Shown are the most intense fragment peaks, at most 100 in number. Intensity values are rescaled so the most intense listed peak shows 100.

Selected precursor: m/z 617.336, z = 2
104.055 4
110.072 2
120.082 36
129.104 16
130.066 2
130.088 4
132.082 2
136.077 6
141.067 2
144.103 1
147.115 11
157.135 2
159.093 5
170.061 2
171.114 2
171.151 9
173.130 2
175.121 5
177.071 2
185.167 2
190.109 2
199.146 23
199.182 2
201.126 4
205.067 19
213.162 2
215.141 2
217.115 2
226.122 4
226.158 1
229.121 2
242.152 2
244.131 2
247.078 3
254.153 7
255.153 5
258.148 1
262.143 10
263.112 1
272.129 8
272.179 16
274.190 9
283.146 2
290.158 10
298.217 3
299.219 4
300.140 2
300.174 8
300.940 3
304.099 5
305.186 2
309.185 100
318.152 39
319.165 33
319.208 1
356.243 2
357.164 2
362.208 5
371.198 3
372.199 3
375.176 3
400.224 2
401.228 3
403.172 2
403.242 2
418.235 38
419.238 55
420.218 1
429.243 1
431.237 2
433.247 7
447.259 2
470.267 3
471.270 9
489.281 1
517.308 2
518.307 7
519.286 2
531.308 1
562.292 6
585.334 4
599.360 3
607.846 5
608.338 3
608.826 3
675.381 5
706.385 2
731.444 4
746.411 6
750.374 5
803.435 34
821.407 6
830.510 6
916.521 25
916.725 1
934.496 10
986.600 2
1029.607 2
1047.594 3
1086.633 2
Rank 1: M(ox)GLLGAIEAGGTK (99%)
Elemental formula: C52H92N14O18S | Monoisotopic mass: 1232.6435 Da | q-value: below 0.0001 | Neutral mass: 1232.657 Da
Interpreted peaks: 104.055 -> immonium M, 129.104 -> y1-H2O, 130.088 -> y1-NH3, 141.067 -> b2-CH4SO, 147.115 -> y1, 177.071 -> a2, 205.067 -> b2, 242.152 -> LGA internal, 254.153 -> b3-CH4SO, 290.158 -> a3, 300.140 -> b3-H2O, 305.186 -> y3, 318.152 -> b3, 362.208 -> y4, 371.198 -> GAIE internal, 403.242 -> a4, 431.237 -> b4, 433.247 -> y5, 562.292 -> y6, 585.334 -> precursor-CH4SO++, 608.338 -> precursor-H2O++, 608.826 -> precursor-NH3++, 675.381 -> y7, 746.411 -> y8, 803.435 -> y9, 916.521 -> y10, 1029.607 -> y11, 1086.633 -> y12

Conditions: Conditions of this sample: material: bacterial cells; medium: meat simulation medium; time: exponential growth phase. Protease used: trypsin. Setup: Q Exactive HF-X, HCD.